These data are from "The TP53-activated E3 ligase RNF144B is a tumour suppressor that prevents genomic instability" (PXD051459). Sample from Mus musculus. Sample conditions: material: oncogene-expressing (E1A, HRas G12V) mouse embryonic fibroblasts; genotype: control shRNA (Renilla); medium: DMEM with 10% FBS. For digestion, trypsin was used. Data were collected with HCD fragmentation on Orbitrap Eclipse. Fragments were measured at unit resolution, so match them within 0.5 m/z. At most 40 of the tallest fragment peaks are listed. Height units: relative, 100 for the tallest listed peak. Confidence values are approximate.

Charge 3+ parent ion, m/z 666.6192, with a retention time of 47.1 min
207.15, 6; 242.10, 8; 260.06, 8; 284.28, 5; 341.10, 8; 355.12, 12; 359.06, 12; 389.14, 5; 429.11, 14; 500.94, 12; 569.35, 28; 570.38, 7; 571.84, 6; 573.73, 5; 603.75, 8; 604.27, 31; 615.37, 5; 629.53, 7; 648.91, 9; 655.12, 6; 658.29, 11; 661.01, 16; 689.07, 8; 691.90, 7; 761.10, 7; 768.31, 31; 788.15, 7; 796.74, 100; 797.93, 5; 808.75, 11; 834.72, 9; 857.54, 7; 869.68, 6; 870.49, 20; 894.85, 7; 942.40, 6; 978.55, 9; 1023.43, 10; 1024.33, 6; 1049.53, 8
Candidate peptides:
1. N(+0.98)GSFGGTFNDC(+57.02)RDPAPER (0.65)
2. NGSFGGTFN(+0.98)DC(+57.02)RDPAPER (0.05)
3. something unlisted (0.30)
The peaks do not settle the modification site.
Annotated peaks (best match):
b3-H2O	242.10
b3	260.06
b4-H2O	389.14
y8²⁺	500.94
y5	569.35
y5 13C	570.38
b7-H2O	604.27
y10²⁺	615.37
b12-H2O²⁺	648.91
parent-H2O³⁺	661.01
y11²⁺	689.07
y13²⁺	768.31
y14²⁺	796.74